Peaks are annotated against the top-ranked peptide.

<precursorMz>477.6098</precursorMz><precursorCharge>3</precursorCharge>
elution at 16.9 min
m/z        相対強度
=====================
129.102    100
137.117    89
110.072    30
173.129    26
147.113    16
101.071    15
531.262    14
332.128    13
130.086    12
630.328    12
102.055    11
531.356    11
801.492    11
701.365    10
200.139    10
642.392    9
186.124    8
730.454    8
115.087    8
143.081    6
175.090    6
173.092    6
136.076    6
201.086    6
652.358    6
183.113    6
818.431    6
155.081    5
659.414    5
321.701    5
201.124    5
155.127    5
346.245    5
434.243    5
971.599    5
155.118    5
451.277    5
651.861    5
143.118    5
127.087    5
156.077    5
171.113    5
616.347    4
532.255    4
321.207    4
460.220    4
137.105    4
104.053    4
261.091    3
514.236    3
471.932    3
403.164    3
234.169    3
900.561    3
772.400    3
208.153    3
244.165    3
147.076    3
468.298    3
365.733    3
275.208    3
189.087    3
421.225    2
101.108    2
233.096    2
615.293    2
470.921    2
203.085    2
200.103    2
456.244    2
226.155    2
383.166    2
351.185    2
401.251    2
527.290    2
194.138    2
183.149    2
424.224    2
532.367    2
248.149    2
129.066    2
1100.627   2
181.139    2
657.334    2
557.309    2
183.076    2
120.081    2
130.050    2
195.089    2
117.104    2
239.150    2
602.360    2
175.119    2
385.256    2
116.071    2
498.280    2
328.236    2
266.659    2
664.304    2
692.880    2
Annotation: 147.113 (y(1)), 275.208 (y(2)), 346.245 (y(3)), 531.356 (y(5)), 659.414 (y(6)), 730.454 (y(7)), 365.733 (y(7)++), 801.492 (y(8)), 401.251 (y(8)++), 900.561 (y(9)), 971.599 (y(10)), 616.347 (y(12)++), 651.861 (y(13)++), 200.139 (b(2)), 460.220 (b(4)), 531.262 (b(5)), 630.328 (b(6)), 701.365 (b(7)), 351.185 (b(7)++), 772.400 (b(8)), 129.102 (y(1)-H2O), 130.086 (y(1)-NH3), 328.236 (y(3)-H2O), 642.392 (y(6)-NH3), 321.701 (y(6)-NH3++), 183.113 (b(2)-NH3), 514.236 (b(5)-NH3), 101.108 (a(1)), 471.932 (p-NH3+++), 332.128 (internal AME), 385.256 (internal GKAK), 403.164 (internal AMEA), 101.071 (imm Q), 102.055 (imm E), 104.053 (imm M), 652.358 (y(13)++ isotope)
Suggested sequence: KAMEAVAAQGKAKK (99%)
Calculated mass: 1429.8075 Da | Mass error: +0.0 ppm | Bond coverage: 11 of 13 | From protein: Phosphoglycerate mutase 1 (PGAM1, P18669) | Protein positions: 241-254 | Neutral mass: 1429.808 Da | Order not fixed by the main ion series: M3-E4, G10-K11

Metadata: The sample under study is from Homo sapiens. enzyme=trypsin. Fragmentation was done with HCD.